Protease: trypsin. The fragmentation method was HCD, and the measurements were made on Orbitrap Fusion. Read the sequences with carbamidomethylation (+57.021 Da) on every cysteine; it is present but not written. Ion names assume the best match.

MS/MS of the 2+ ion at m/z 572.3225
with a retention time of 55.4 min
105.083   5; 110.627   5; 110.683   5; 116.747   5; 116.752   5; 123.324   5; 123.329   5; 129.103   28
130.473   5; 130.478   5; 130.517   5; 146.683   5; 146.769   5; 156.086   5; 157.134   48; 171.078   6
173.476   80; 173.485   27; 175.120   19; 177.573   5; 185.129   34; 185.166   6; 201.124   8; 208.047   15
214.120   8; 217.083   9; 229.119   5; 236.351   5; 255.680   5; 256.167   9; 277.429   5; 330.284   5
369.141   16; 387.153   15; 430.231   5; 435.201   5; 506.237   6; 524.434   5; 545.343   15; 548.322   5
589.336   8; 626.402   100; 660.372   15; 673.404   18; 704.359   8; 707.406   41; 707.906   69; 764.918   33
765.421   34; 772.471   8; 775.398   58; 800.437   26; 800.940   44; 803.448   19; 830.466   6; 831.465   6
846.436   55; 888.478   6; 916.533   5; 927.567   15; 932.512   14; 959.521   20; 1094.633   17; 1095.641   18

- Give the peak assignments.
  157.134 = a2, 175.120 = y1, 185.129 = b2, 545.343 = y5, 660.372 = y6, 775.398 = y7, 846.436 = y8, 959.521 = y9

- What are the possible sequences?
  * ALIADDSGLIR [99%]

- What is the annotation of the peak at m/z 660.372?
  Identity of m/z 660.372: y6 - the last 6 residues (DSGLIR), charge 1+.

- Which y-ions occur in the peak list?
  y1, y5, y6, y7, y8 and y9.

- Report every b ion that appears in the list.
  b2.